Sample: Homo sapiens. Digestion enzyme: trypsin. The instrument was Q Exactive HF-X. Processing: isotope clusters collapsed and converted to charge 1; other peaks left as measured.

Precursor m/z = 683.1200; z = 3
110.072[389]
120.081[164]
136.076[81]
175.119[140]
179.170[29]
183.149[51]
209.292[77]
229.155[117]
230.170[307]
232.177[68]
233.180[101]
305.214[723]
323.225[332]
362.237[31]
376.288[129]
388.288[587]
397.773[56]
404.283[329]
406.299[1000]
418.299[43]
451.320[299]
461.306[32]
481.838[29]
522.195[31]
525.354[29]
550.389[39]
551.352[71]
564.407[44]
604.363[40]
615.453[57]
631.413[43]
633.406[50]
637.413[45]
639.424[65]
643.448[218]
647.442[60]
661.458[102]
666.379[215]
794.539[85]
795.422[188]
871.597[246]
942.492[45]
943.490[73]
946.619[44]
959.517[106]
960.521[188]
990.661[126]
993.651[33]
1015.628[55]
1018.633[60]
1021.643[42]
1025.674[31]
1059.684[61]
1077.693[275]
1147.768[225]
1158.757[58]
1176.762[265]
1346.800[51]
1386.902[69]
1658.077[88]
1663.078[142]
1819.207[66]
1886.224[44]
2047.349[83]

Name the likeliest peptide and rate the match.
  [TMTpro]-GK[TMTpro]PVSVPLK[TMTpro]PL	99%

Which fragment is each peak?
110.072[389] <unknown>
120.081[164] <unknown>
136.076[81] <unknown>
175.119[140] <unknown>
179.170[29] <unknown>
183.149[51] <unknown>
209.292[77] <unknown>
229.155[117] <y2>
230.170[307] <unknown>
232.177[68] <unknown>
233.180[101] <unknown>
305.214[723] <tag ion>
323.225[332] <unknown>
362.237[31] <b1>
376.288[129] <unknown>
388.288[587] <unknown>
397.773[56] <b2^2+>
404.283[329] <unknown>
406.299[1000] <unknown>
418.299[43] <unknown>
451.320[299] <unknown>
461.306[32] <unknown>
481.838[29] <unknown>
522.195[31] <unknown>
525.354[29] <unknown>
550.389[39] <unknown>
551.352[71] <unknown>
564.407[44] <unknown>
604.363[40] <unknown>
615.453[57] <unknown>
631.413[43] <unknown>
633.406[50] <unknown>
637.413[45] <b7^2+>
639.424[65] <unknown>
643.448[218] <y3-H2O>
647.442[60] <unknown>
661.458[102] <y3>
666.379[215] <unknown>
794.539[85] <b2>
795.422[188] <unknown>
871.597[246] <y5>
942.492[45] <unknown>
943.490[73] <unknown>
946.619[44] <unknown>
959.517[106] <unknown>
960.521[188] <unknown>
990.661[126] <b4>
993.651[33] <unknown>
1015.628[55] <unknown>
1018.633[60] <unknown>
1021.643[42] <unknown>
1025.674[31] <unknown>
1059.684[61] <b5-H2O>
1077.693[275] <b5>
1147.768[225] <unknown>
1158.757[58] <b6-H2O>
1176.762[265] <b6>
1346.800[51] <unknown>
1386.902[69] <b8>
1658.077[88] <unknown>
1663.078[142] <unknown>
1819.207[66] <b9>
1886.224[44] <unknown>
2047.349[83] <parent>